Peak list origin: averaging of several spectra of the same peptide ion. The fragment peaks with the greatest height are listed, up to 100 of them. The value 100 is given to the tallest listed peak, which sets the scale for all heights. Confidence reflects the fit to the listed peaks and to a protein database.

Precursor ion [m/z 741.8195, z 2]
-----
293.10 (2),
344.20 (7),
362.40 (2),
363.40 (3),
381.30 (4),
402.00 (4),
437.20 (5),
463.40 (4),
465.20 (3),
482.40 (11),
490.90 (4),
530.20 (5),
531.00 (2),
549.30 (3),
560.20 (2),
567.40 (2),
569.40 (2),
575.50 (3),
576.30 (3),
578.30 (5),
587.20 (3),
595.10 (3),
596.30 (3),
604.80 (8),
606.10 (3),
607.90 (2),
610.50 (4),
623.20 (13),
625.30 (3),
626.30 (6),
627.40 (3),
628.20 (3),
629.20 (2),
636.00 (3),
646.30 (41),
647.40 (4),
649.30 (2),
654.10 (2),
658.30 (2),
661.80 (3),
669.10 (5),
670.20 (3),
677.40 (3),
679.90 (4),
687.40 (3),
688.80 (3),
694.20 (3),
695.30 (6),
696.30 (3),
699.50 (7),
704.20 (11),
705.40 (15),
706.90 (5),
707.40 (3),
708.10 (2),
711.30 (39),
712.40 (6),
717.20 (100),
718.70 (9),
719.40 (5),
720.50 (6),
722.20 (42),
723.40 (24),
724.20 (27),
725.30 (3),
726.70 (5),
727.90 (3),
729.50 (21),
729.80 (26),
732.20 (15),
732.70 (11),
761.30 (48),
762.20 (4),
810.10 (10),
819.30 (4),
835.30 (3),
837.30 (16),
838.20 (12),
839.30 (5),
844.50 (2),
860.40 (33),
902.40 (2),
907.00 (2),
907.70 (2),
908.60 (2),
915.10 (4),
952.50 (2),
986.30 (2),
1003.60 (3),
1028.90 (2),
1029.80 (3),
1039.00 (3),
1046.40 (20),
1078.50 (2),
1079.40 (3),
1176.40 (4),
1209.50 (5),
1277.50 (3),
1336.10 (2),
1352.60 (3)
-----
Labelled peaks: 549.30 [y5], 646.30 [y6], 761.30 [y7], 860.40 [y8], 1046.40 [y9], 1209.50 [y10], 437.20 [b4], 623.20 [b5], 722.20 [b6], 837.30 [b7], 1176.40 [b10], 704.20 [b6-H2O], 819.30 [b7-H2O], 732.70 [parent-H2O^2], 647.40 [y6 13C], 762.20 [y7 13C]
Best match: SGEYWVDPNQGCK, 99%
Elemental formula: C64H91N17O22S | Monoisotopic mass: 1481.6245 Da | Share of listed intensity explained: 32% | Bond coverage: 7 of 12 | Protein: Collagen alpha-1(III) chain (Col3a1, P13941) | Protein positions: 1271-1283 | Stretches of unproven order: S1-E3, N9-Q10, G11-K13

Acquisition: The biological material was derived from Rattus norvegicus. Which fragmentation method? CID. Fragments were measured at unit resolution, so match them within 0.5 m/z.